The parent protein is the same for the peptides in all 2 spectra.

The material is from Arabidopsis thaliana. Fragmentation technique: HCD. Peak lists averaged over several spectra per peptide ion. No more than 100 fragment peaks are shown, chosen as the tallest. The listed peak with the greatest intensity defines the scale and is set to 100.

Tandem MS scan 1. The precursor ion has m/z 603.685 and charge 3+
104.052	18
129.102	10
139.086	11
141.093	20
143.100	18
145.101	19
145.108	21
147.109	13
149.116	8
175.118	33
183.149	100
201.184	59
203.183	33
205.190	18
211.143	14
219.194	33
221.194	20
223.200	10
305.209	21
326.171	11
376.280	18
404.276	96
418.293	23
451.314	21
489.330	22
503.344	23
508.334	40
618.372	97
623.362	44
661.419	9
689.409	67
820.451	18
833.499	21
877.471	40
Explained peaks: y1 451.31, y2 508.33, y3 623.36, y5 833.50, b1 404.28, b2 503.34, b3 618.37, b4 689.41, b5 820.45, b6 877.47, a1 376.28, a4 661.42, internal-PI-CO 183.15, internal-PI 211.14, internal-PID 326.17, imm. M 104.05, tag ion 305.21
Proposed sequence: [+304.2054]-VVDAMGVPIDGK[+304.2054] [0.99]

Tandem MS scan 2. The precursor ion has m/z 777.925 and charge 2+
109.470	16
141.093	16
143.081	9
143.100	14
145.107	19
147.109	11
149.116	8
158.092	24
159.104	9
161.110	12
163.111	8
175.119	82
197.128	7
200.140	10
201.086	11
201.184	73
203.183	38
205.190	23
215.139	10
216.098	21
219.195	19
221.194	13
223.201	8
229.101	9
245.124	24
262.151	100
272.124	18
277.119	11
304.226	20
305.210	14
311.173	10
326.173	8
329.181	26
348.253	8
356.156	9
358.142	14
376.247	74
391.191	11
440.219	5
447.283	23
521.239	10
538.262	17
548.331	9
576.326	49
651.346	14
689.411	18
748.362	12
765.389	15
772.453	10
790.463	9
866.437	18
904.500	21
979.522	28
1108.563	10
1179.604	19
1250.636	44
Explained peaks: y1 175.12, y2 262.15, y3 391.19, y4 538.26, y5 651.35, y5^2 326.17, y6 765.39, y7 866.44, y8 979.52, y9 1108.56, y10 1179.60, b1 376.25, b2 447.28, b3 576.33, b4 689.41, b5 790.46, b6 904.50, y1-NH3 158.09, y2-NH3 245.12, y4-NH3 521.24, y6-NH3 748.36, b5-H2O 772.45, a1 348.25, a3 548.33, internal-LT-H2O 197.13, internal-AE 201.09, internal-LT 215.14, internal-TN 216.10, internal-FE 277.12, internal-LTN-H2O 311.17, internal-LTN 329.18, tag ion 305.21
Proposed sequence: [+304.2054]-AAELTNLFESR [0.99]

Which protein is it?
ATP synthase subunit alpha, mitochondrial (ATPA, P92549).

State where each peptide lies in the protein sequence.
AAELTNLFESR (7-17), VVDAMGVPIDGK (109-120).

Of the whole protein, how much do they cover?
They account for 23 of the protein's 507 residues (5%).